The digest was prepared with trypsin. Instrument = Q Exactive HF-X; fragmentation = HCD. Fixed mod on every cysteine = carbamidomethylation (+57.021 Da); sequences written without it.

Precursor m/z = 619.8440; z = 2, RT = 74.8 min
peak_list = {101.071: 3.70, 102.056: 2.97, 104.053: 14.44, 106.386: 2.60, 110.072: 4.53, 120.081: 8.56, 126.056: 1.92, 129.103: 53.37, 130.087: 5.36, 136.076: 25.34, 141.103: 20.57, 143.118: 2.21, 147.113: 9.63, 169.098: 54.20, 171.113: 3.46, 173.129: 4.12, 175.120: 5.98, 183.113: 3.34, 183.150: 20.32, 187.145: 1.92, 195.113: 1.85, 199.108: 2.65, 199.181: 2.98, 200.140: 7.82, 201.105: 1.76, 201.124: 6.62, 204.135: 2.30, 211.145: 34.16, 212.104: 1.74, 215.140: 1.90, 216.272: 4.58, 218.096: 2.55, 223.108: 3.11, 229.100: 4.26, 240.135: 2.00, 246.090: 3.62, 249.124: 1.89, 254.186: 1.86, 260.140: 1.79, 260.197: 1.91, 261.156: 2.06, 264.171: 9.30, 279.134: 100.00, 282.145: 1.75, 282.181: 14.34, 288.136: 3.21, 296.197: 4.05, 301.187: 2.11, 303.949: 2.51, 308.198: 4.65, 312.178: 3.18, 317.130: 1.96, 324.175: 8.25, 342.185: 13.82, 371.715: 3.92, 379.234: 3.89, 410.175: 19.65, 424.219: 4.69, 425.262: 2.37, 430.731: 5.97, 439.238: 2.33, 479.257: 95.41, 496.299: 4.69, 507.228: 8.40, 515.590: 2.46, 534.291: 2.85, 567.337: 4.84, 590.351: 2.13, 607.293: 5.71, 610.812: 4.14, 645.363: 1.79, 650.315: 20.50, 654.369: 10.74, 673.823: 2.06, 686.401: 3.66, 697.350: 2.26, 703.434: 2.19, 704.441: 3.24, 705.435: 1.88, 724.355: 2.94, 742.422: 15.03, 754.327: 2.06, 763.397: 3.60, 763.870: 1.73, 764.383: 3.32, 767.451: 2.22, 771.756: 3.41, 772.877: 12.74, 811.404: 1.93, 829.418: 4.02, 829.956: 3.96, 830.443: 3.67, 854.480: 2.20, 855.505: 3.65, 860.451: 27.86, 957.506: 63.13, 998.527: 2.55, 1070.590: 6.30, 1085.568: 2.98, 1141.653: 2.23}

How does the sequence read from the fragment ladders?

The precursor at m/z 619.8440 with charge 2+ has a neutral mass of 1237.673 Da.

Beginning at water plus a proton (19.018), read the y ions from the C-terminus:
y1 147.113: +128.095 = K
y2 204.135: +57.022 = G
y3 261.156: +57.021 = G
y4 424.219: +163.063 = Y
y6 650.315: +226.096 = a gap that could be E + P
y7 763.397: +113.082 = L/I
y8 860.451: +97.054 = P
y9 957.506: +97.055 = P
y10 1070.590: +113.084 = L/I
From: last y ion; to: whole peptide (MH+); difference: 168.09 = a gap that could be A + P

From the N-terminus, the b series, with one proton (1.007) as its origin:
b2 169.098: +168.091 = a gap that could be A + P
b3 282.181: +113.083 = L/I
b4 379.234: +97.053 = P

From these steps alone: {168.091}LPPL{226.096}YGGK. Mass does not tell L from I, so L stands for either.

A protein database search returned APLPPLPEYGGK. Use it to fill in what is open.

168.091 = AP (calculated 168.090)
226.096 = PE (calculated 226.095)
Peptide mass: 1237.671 Da (calculated).

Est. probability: 0.99
Interpreted peaks:
| m/z | ion |
|---|---|
| 102.056 | imm. E |
| 129.103 | y_1-H2O+ |
| 130.087 | y_1-NH3+ |
| 136.076 | imm. Y |
| 141.103 | a_2+ |
| 147.113 | y_1+ |
| 169.098 | b_2+ |
| 183.150 | int PL-CO |
| 195.113 | int PP |
| 204.135 | y_2+ |
| 211.145 | int PL |
| 254.186 | a_3+ |
| 261.156 | y_3+ |
| 264.171 | b_3-H2O+ |
| 282.181 | b_3+ |
| 308.198 | int PLP |
| 379.234 | b_4+ |
| 424.219 | y_4+ |
| 430.731 | y_8++ |
| 479.257 | y_9++ |
| 534.291 | int PPLPE |
| 650.315 | y_6+ |
| 763.397 | y_7+ |
| 860.451 | y_8+ |
| 957.506 | y_9+ |
| 1070.590 | y_10+ |